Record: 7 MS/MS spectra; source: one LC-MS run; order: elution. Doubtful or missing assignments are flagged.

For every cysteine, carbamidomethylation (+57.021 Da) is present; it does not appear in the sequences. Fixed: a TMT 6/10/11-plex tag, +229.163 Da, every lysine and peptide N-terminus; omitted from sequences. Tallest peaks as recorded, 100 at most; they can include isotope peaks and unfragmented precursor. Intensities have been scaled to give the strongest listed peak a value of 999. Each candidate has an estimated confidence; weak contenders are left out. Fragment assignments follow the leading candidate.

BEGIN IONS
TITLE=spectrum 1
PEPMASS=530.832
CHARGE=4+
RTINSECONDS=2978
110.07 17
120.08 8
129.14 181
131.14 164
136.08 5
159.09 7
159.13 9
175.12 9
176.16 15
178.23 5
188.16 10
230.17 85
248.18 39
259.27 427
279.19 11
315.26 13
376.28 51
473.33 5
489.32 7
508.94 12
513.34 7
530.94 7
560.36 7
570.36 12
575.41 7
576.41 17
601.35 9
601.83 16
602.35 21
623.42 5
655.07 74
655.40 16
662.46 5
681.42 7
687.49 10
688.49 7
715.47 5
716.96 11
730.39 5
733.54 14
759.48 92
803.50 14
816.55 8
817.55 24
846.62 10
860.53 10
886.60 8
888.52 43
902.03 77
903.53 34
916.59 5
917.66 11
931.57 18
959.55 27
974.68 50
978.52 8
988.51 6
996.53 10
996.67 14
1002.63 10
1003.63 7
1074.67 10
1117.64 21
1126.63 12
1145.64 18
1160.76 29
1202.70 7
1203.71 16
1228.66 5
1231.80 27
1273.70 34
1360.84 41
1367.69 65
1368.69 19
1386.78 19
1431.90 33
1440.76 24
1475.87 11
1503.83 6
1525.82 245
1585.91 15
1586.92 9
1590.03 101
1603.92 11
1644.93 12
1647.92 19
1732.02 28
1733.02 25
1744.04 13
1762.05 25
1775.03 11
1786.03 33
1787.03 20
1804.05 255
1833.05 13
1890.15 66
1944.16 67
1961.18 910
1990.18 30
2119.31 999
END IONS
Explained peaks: 376.28 -> y1 +K | 733.54 -> y2 +K | 846.62 -> y3 +I | 917.66 -> y4 +A | 974.68 -> y5 +G | 1160.76 -> y6 +W | 1231.80 -> y7 +A | 1360.84 -> y8 +E | 1475.87 -> y9 +D | 759.48 -> b3 +GKD | 888.52 -> b4 +E | 959.55 -> b5 +A | 1145.64 -> b6 +W | 601.83 -> b7^2 +G | 1273.70 -> b8 +A | 1386.78 -> b9 +I | 1744.04 -> b10 +K | 860.53 -> a4 | 931.57 -> a5 | 1117.64 -> a6 | 2119.31 -> p | 159.09 -> imm W | 230.17 -> whole tag | 129.14 -> reporter | 131.14 -> reporter
Assignment: GKDEAWGAIKK selected as M+1 (0.90)
Modifications: only the fixed ones; Molecular formula: C86[13C]16H167N19[15N]4O24; Matched intensity: 39%; Source protein: Probable GTP-binding protein EngB (engB, P38424); Protein positions: 181-191

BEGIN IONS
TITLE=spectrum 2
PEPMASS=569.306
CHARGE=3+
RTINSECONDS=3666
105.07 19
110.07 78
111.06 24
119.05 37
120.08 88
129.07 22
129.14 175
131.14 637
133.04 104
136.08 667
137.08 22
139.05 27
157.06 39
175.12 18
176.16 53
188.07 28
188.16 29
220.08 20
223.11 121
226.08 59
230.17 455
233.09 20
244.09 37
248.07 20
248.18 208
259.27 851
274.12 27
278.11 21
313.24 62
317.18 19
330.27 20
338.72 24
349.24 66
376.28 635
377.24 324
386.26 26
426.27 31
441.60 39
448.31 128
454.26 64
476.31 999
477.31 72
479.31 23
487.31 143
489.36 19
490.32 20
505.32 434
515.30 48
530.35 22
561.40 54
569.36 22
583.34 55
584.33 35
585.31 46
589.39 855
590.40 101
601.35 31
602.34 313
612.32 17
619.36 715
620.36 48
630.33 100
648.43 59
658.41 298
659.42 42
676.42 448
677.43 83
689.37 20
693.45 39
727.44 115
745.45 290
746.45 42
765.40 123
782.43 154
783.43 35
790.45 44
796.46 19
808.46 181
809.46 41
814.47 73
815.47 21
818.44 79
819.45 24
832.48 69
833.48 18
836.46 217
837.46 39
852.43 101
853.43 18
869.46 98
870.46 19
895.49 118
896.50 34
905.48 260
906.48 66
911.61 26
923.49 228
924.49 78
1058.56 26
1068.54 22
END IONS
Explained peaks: 376.28 -> y1 +K | 505.32 -> y2 +E | 619.36 -> y3 +N | 782.43 -> y4 +Y | 869.46 -> y5 +S | 377.24 -> b1 +F | 476.31 -> b2 +V | 589.39 -> b3 +L | 676.42 -> b4 +S | 836.46 -> b5 +C | 923.49 -> b6 +S | 487.31 -> y2-H2O | 601.35 -> y3-H2O | 602.34 -> y3-NH3 | 765.40 -> y4-NH3 | 852.43 -> y5-NH3 | 658.41 -> b4-H2O | 818.44 -> b5-H2O | 905.48 -> b6-H2O | 1068.54 -> b7-H2O | 349.24 -> a1 | 448.31 -> a2 | 561.40 -> a3 | 648.43 -> a4 | 808.46 -> a5 | 895.49 -> a6 | 220.08 -> int. SC-CO | 226.08 -> int. NE-H2O | 244.09 -> int. NE | 248.07 -> int. SC | 278.11 -> int. YN | 120.08 -> imm F | 133.04 -> imm C(cam) | 136.08 -> imm Y | 230.17 -> whole tag | 129.14 -> reporter | 131.14 -> reporter | 137.08 -> imm Y M+1 | 477.31 -> b2 M+1 | 590.40 -> b3 M+1 | 620.36 -> y3 M+1 | 659.42 -> b4-H2O M+1 | 677.43 -> b4 M+1 | 783.43 -> y4 M+1 | 809.46 -> a5 M+1 | 819.45 -> b5-H2O M+1 | 837.46 -> b5 M+1 | 853.43 -> y5-NH3 M+1 | 870.46 -> y5 M+1 | 896.50 -> a6 M+1 | 906.48 -> b6-H2O M+1 | 924.49 -> b6 M+1
Assignment: FVLSCSYNEK selected as M+1 (0.99)
Modifications: only the fixed ones; Molecular formula: C71[13C]8H123N15[15N]2O22S; Matched intensity: 77%; Source protein: Surfactin synthase subunit 2 (srfAB, Q04747); Protein positions: 3514-3523

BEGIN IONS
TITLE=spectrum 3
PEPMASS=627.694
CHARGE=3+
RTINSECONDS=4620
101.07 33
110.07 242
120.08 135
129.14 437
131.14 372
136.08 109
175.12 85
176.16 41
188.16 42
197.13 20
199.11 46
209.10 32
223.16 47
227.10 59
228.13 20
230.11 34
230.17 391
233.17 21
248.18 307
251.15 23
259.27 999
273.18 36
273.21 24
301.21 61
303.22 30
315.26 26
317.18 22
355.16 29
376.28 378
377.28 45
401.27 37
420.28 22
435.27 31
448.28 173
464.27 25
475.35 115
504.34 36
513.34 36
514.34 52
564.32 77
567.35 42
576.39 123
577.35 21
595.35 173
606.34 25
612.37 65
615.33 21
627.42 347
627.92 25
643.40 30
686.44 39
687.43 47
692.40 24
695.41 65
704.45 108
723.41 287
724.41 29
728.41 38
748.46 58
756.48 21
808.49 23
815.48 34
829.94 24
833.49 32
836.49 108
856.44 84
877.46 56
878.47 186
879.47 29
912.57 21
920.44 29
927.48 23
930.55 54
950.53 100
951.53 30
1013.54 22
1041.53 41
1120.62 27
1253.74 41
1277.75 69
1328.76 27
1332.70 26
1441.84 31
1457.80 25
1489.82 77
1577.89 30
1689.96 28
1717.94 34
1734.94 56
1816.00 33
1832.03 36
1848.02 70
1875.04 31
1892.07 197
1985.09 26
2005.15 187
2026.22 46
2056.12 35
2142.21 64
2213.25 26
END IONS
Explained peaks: 376.28 -> y1 +K | 475.35 -> y2 +V | 576.39 -> y3 +T | 704.45 -> y4 +Q | 833.49 -> y5 +E | 930.55 -> y6 +P | 301.21 -> b1 +A | 448.28 -> b2 +F | 595.35 -> b3 +F | 723.41 -> b4 +Q | 836.49 -> b5 +L | 950.53 -> b6 +N | 686.44 -> y4-H2O | 687.43 -> y4-NH3 | 815.48 -> y5-H2O | 273.21 -> a1 | 420.28 -> a2 | 567.35 -> a3 | 695.41 -> a4 | 808.49 -> a5 | 355.16 -> int. PEQ | 101.07 -> imm Q | 120.08 -> imm F | 230.17 -> whole tag | 129.14 -> reporter | 131.14 -> reporter | 377.28 -> y1 M+1 | 724.41 -> b4 M+1 | 951.53 -> b6 M+1
Assignment: AFFQLNPEQTVK selected as M+1 (0.99)
Modifications: only the fixed ones; Molecular formula: C82[13C]8H140N18[15N]2O23; Matched intensity: 42%; Source protein: Uncharacterized RNA methyltransferase YfjO (yfjO, O31545); Protein positions: 293-304

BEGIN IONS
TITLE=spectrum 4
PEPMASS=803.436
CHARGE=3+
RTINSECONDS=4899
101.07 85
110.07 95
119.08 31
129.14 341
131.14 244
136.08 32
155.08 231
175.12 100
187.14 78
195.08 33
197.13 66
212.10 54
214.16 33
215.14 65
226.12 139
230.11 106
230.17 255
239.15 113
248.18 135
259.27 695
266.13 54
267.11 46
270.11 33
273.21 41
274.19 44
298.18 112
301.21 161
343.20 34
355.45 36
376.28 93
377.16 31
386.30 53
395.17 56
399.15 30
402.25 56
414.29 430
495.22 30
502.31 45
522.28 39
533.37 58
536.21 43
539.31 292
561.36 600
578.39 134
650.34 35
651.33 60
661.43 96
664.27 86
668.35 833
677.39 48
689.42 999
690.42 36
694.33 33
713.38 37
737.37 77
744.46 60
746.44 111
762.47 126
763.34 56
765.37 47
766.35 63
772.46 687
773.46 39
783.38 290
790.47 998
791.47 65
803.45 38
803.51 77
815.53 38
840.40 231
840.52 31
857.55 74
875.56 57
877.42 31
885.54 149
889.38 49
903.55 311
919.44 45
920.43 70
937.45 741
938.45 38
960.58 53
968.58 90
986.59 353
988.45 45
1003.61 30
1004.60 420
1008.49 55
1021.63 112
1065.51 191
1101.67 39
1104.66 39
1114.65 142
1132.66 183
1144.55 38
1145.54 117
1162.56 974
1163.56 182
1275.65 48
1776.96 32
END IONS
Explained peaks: 175.12 -> y1 +R | 274.19 -> y2 +V | 402.25 -> y3 +Q | 539.31 -> y4 +H | 668.35 -> y5 +E | 783.38 -> y6 +N[+0.9840] | 840.40 -> y7 +G | 937.45 -> y8 +P | 1008.49 -> y9 +A | 1065.51 -> y10 +G | 1162.56 -> y11 +P | 1275.65 -> y12 +L | 301.21 -> b1 +A | 414.29 -> b2 +L | 561.36 -> b3 +F | 689.42 -> b4 +Q | 790.47 -> b5 +T | 903.55 -> b6 +L | 1004.60 -> b7 +T | 1132.66 -> b8 +Q | 522.28 -> y4-NH3 | 650.34 -> y5-H2O | 651.33 -> y5-NH3 | 765.37 -> y6-H2O | 766.35 -> y6-NH3 | 919.44 -> y8-H2O | 920.43 -> y8-NH3 | 1144.55 -> y11-H2O | 1145.54 -> y11-NH3 | 772.46 -> b5-H2O | 885.54 -> b6-H2O | 986.59 -> b7-H2O | 1114.65 -> b8-H2O | 273.21 -> a1 | 386.30 -> a2 | 533.37 -> a3 | 661.43 -> a4 | 762.47 -> a5 | 875.56 -> a6 | 1104.66 -> a8 | 155.08 -> int. PG | 187.14 -> int. TL-CO | 197.13 -> int. TL-H2O | 212.10 -> int. QT-H2O | 215.14 -> int. TL | 226.12 -> int. PGA | 230.11 -> int. QT | 266.13 -> int. HQ | 267.11 -> int. EH | 270.11 -> int. PGN[+0.9840] | 343.20 -> int. QTL | 377.16 -> int. EHQ-H2O | 395.17 -> int. EHQ | 399.15 -> int. PGN[+0.9840]E | 495.22 -> int. PGAPGN[+0.9840] | 536.21 -> int. PGN[+0.9840]EH | 664.27 -> int. PGN[+0.9840]EHQ | 101.07 -> imm Q | 110.07 -> imm H | 230.17 -> whole tag | 129.14 -> reporter | 131.14 -> reporter | 690.42 -> b4 M+1 | 773.46 -> b5-H2O M+1 | 791.47 -> b5 M+1 | 938.45 -> y8 M+1 | 1163.56 -> y11 M+1
Assignment: ALFQTLTQLPGAPGN[+0.9840]EHQVR selected as M+1 (0.90)
Modifications: deamidation on N15; Molecular formula: C104[13C]4H172N29[15N]O32; Matched intensity: 83%; Source protein: Putative aminopeptidase YtoP (ytoP, O34924); Protein positions: 7-26

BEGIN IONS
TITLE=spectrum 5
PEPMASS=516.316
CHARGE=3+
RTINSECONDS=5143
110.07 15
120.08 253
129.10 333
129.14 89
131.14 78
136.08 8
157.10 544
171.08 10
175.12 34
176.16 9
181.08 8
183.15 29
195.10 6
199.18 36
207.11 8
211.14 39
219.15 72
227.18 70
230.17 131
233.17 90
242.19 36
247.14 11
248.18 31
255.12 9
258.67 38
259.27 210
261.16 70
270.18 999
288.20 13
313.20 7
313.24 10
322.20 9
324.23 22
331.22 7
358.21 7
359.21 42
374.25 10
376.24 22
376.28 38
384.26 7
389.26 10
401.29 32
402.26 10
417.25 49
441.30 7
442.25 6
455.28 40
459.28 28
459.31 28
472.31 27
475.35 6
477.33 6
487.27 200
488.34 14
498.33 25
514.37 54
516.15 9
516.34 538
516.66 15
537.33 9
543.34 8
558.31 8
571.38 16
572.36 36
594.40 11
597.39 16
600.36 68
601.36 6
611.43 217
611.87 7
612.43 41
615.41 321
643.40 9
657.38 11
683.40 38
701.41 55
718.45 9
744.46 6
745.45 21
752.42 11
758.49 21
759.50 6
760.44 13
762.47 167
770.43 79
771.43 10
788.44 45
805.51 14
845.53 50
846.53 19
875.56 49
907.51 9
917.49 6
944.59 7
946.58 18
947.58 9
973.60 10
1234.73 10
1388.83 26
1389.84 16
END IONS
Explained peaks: 175.12 -> y1 +R | 288.20 -> y2 +L | 401.29 -> y3 +I | 514.37 -> y4 +L | 611.43 -> y5 +P | 758.49 -> y6 +F | 845.53 -> y7 +S | 946.58 -> y8 +T | 359.21 -> b1 +E | 487.27 -> b2 +Q | 600.36 -> b3 +I | 701.41 -> b4 +T | 788.44 -> b5 +S | 384.26 -> y3-NH3 | 594.40 -> y5-NH3 | 683.40 -> b4-H2O | 770.43 -> b5-H2O | 917.49 -> b6-H2O | 331.22 -> a1 | 459.28 -> a2 | 572.36 -> a3 | 760.44 -> a5 | 324.23 -> int. PLI | 120.08 -> imm F | 230.17 -> whole tag | 129.14 -> reporter | 131.14 -> reporter | 601.36 -> b3 M+1 | 612.43 -> y5 M+1 | 759.50 -> y6 M+1 | 771.43 -> b5-H2O M+1 | 846.53 -> y7 M+1 | 947.58 -> y8 M+1
Assignment: EQITSFPLILR selected as M+1 (0.99)
Modifications: only the fixed ones; Molecular formula: C69[13C]4H121N16[15N]O19; Matched intensity: 29%; Source protein: Teichoic acid translocation permease protein TagG (tagG, P42953); Protein positions: 10-20

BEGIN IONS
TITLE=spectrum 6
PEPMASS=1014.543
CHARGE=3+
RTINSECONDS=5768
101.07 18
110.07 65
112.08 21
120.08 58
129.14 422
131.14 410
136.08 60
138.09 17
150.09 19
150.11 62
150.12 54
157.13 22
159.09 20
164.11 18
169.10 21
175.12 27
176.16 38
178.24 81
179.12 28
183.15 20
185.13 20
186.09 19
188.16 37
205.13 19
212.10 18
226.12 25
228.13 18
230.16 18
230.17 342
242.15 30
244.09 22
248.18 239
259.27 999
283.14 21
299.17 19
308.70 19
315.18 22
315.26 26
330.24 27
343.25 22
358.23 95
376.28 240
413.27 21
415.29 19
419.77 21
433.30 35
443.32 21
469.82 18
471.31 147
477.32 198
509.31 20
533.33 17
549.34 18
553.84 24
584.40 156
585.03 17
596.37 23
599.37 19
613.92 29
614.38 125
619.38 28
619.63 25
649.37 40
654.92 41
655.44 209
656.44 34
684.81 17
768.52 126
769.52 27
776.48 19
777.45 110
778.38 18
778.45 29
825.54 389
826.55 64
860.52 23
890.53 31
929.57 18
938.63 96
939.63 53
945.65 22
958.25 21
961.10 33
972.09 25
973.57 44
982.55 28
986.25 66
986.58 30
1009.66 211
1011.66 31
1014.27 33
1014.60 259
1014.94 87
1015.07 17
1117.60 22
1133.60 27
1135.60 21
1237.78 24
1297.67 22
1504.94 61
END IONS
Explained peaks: 376.28 -> y1 +K | 477.32 -> y2 +T | 614.38 -> y3 +H | 777.45 -> y4 +Y | 890.53 -> y5 +I | 358.23 -> b1 +Q | 471.31 -> b2 +L | 584.40 -> b3 +I | 655.44 -> b4 +A | 768.52 -> b5 +L | 825.54 -> b6 +G | 938.63 -> b7 +I | 1009.66 -> b8 +A | 1237.78 -> b10 +IN[+0.9840] | 230.16 -> y2-H2O^2 | 596.37 -> y3-H2O | 973.57 -> y6-CH4SO | 1133.60 -> y7-CH4SO | 330.24 -> a1 | 443.32 -> a2 | 157.13 -> int. IA-CO | 185.13 -> int. IA | 242.15 -> int. ALG | 244.09 -> int. QD | 101.07 -> imm Q | 110.07 -> imm H | 136.08 -> imm Y | 230.17 -> whole tag | 129.14 -> reporter | 131.14 -> reporter | 656.44 -> b4 M+1 | 769.52 -> b5 M+1 | 778.45 -> y4 M+1 | 826.55 -> b6 M+1 | 939.63 -> b7 M+1
Assignment: QLIALGIAIN[+0.9840]AQDEYCM[+15.9949]IYHTK selected as M+1 (0.50) / QLIALGIAINAQDEYCM[+15.9949]IYHTK selected as M+2 (0.40)
Deamidation and a 13C precursor both add about 1 Da.
Source protein: Uncharacterized protein YurZ (yurZ, O32166); Protein positions: 57-78

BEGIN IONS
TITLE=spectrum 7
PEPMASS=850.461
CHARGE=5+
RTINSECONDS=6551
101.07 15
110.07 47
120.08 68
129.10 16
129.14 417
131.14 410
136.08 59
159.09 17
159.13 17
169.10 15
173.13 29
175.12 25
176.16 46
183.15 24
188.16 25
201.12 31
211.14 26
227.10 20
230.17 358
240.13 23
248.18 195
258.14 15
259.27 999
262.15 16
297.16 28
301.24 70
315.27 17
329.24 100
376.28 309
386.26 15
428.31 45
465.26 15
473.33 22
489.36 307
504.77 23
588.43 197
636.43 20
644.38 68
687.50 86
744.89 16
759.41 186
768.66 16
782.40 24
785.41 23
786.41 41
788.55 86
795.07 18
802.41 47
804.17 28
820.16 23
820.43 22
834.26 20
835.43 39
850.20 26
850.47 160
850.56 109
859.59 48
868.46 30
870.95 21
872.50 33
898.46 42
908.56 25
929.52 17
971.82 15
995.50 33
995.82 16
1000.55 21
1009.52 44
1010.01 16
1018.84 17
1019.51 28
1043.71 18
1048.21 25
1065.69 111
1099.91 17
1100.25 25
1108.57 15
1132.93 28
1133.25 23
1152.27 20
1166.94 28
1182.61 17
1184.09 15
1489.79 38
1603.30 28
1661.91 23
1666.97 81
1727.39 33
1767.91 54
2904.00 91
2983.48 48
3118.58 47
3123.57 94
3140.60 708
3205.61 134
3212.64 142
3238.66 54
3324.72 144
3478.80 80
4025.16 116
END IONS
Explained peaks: 376.28 -> y1 +K | 489.36 -> y2 +L | 588.43 -> y3 +V | 687.50 -> y4 +V | 788.55 -> y5 +T | 859.59 -> y6 +A | 1043.71 -> y8 +AL | 1666.97 -> y13 | 329.24 -> b1 +V | 428.31 -> b2 +V | 644.38 -> b4 +TD | 759.41 -> b5 +D | 872.50 -> b6 +I | 929.52 -> b7 +G | 1000.55 -> b8 +A | 785.41 -> b12^2 | 898.46 -> b14^2 +PE | 3205.61 -> b24 | 1603.30 -> b24^2 | 386.26 -> y5-NH3^2 | 3212.64 -> b25-CH4SO | 301.24 -> a1 | 850.47 -> p^5 | 120.08 -> imm F | 136.08 -> imm Y | 230.17 -> whole tag | 129.14 -> reporter | 131.14 -> reporter
Assignment: VVTDDIGASYYRPEM[+15.9949]PNAKPEFIDALATVVLK plus a sodium ion in place of a proton (+21.982 Da), site not determined (0.90)
Source protein: Coproporphyrin III ferrochelatase (cpfC, P32396); Protein positions: 275-306

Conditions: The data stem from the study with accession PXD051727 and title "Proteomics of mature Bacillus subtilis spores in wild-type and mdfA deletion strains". Origin (species): Bacillus subtilis PY79. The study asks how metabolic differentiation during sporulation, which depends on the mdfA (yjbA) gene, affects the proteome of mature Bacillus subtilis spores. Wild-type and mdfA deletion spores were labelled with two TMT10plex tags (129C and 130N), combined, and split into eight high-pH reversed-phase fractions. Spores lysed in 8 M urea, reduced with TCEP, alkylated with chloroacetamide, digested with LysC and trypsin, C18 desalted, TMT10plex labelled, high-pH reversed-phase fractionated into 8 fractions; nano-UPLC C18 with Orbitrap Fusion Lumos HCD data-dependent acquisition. Sample conditions: strain: PY79; material: mature spores; extract: high pH reversed-phase peptide fraction; fraction: 6. Enzymatic digestion was performed using trypsin.